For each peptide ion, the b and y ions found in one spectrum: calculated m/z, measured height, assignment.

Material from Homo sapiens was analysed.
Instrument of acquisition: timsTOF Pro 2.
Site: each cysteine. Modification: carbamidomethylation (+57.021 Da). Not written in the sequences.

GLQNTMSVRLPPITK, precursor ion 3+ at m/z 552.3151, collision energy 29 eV
mz 505.821 | rel_int 100 | label y9^2
mz 645.302 | rel_int 99 | label b6
mz 742.916 | rel_int 88 | label y13^2
mz 599.324 | rel_int 80 | label b11^2
mz 299.171 | rel_int 71 | label b3
mz 571.342 | rel_int 57 | label y10^2
mz 621.866 | rel_int 56 | label y11^2
mz 923.604 | rel_int 45 | label y8
mz 678.887 | rel_int 43 | label y12^2
mz 824.535 | rel_int 40 | label y7
mz 1242.724 | rel_int 40 | label y11
mz 1141.676 | rel_int 37 | label y10
mz 555.350 | rel_int 14 | label y5
mz 1508.825 | rel_int 6 | label b14

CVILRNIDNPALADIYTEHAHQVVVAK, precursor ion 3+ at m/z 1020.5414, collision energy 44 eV
mz 598.316 | rel_int 100 | label b10^2
mz 609.833 | rel_int 99 | label y11^2
mz 633.835 | rel_int 98 | label b11^2
mz 515.355 | rel_int 85 | label y5
mz 1105.057 | rel_int 82 | label b19^2
mz 1038.547 | rel_int 70 | label y19^2
mz 747.907 | rel_int 67 | label y13^2
mz 691.365 | rel_int 65 | label y12^2
mz 690.377 | rel_int 64 | label b12^2
mz 921.483 | rel_int 64 | label b16^2
mz 1209.105 | rel_int 56 | label b21^2
mz 1266.662 | rel_int 56 | label b11
mz 839.951 | rel_int 55 | label b15^2
mz 988.569 | rel_int 53 | label y9
mz 984.530 | rel_int 46 | label b8
mz 1098.572 | rel_int 46 | label b9
mz 1421.737 | rel_int 44 | label b25^2
mz 1381.722 | rel_int 33 | label y12
mz 494.788 | rel_int 17 | label y9^2
mz 805.420 | rel_int 17 | label y14^2
mz 851.510 | rel_int 8 | label y8

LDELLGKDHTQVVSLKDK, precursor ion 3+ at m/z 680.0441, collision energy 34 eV
mz 511.269 | rel_int 100 | label b9^2
mz 675.357 | rel_int 99 | label b12^2
mz 689.419 | rel_int 88 | label y6
mz 727.902 | rel_int 79 | label y13^2
mz 768.407 | rel_int 79 | label b14^2
mz 699.391 | rel_int 73 | label y12^2
mz 946.510 | rel_int 72 | label b17^2
mz 635.344 | rel_int 72 | label y11^2
mz 784.444 | rel_int 71 | label y14^2
mz 905.507 | rel_int 67 | label y16^2
mz 963.021 | rel_int 65 | label y17^2
mz 358.161 | rel_int 64 | label b3
mz 509.301 | rel_int 59 | label y9^2
mz 584.329 | rel_int 56 | label b5
mz 503.319 | rel_int 55 | label y4
mz 1017.594 | rel_int 55 | label y9
mz 471.245 | rel_int 49 | label b4
mz 916.546 | rel_int 48 | label y8
mz 840.986 | rel_int 40 | label y15^2
mz 1021.531 | rel_int 38 | label b9
mz 788.488 | rel_int 38 | label y7
mz 590.351 | rel_int 35 | label y5
mz 1269.680 | rel_int 31 | label y11
mz 262.140 | rel_int 14 | label y2
mz 888.996 | rel_int 13 | label b16^2
mz 561.793 | rel_int 7 | label b10^2

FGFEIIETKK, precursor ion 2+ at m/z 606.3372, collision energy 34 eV
mz 860.509 | rel_int 100 | label y7
mz 618.382 | rel_int 89 | label y5
mz 1064.599 | rel_int 74 | label y9
mz 731.466 | rel_int 72 | label y6
mz 1007.577 | rel_int 70 | label y8
mz 205.097 | rel_int 62 | label b2
mz 707.376 | rel_int 58 | label b6
mz 505.298 | rel_int 57 | label y4
mz 937.467 | rel_int 51 | label b8
mz 376.255 | rel_int 44 | label y3
mz 594.292 | rel_int 34 | label b5
mz 1065.562 | rel_int 23 | label b9
mz 481.208 | rel_int 19 | label b4

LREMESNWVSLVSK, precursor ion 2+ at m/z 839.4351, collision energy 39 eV
mz 818.477 | rel_int 100 | label y7
mz 1148.595 | rel_int 99 | label y10
mz 860.393 | rel_int 95 | label b7
mz 1345.657 | rel_int 87 | label b11
mz 659.318 | rel_int 72 | label b5
mz 333.213 | rel_int 71 | label y3
mz 234.145 | rel_int 70 | label y2
mz 533.329 | rel_int 63 | label y5
mz 1046.472 | rel_int 57 | label b8
mz 1232.573 | rel_int 49 | label b10
mz 1145.541 | rel_int 43 | label b9
mz 1019.552 | rel_int 9 | label y9